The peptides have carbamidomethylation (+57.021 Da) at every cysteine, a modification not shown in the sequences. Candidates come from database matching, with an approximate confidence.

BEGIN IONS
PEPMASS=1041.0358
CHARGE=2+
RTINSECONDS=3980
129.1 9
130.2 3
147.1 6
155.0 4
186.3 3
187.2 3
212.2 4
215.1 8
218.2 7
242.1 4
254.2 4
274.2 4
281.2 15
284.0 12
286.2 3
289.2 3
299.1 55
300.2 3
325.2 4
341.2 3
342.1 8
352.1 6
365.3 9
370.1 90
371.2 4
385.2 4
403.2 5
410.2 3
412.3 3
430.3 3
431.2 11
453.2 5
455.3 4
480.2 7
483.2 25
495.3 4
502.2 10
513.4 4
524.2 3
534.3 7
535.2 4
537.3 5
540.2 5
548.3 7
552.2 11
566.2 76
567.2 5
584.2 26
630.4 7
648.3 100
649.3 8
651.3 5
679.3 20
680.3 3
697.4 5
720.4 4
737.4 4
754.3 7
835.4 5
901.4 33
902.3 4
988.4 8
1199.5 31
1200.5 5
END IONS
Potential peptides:
1) (+26)-AGSGALTLGQPNSPGVPADFAK (90%)
Modified residues: an acetaldehyde adduct on the N-terminus
Theoretical neutral mass: 2080.0589 Da
Mass error: -0.9 ppm
Share of listed intensity explained: 77%
Bonds covered: 17 of 21
Neutral mass: 2080.057 Da
Identified fragments: 648.3 -> y6+ | 370.1 -> b5+ | 566.2 -> b7-H2O+ | 299.1 -> b4+ | 901.4 -> y9+ | 1199.5 -> y12+ | 584.2 -> b7+ | 483.2 -> b6+ | 679.3 -> b8-H2O+ | 281.2 -> b4-H2O+ | 552.2 -> y11++ | 129.1 -> y1-H2O+ | 365.3 -> y3+ | 342.1 -> a5+ | 988.4 -> y10+ | 649.3 -> y6+ isotope | 480.2 -> y4+ | 754.3 -> b9+ | 534.3 -> y5-NH3+ | 218.2 -> y2+ | 352.1 -> b5-H2O+ | 147.1 -> y1+ | 1200.5 -> y12+ isotope | 697.4 -> b8+ | 371.2 -> b5+ isotope | 242.1 -> b3+ | 902.3 -> y9+ isotope | 155.0 -> b2+

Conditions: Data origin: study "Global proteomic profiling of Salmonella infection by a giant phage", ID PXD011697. Species: Salmonella phage SPN3US. Sample conditions: material: cells; medium: M9CA medium with glucose. Enzyme used for proteolysis: trypsin. Which instrument? Orbitrap Fusion Lumos. Expect fragment mass errors of up to 0.5 m/z.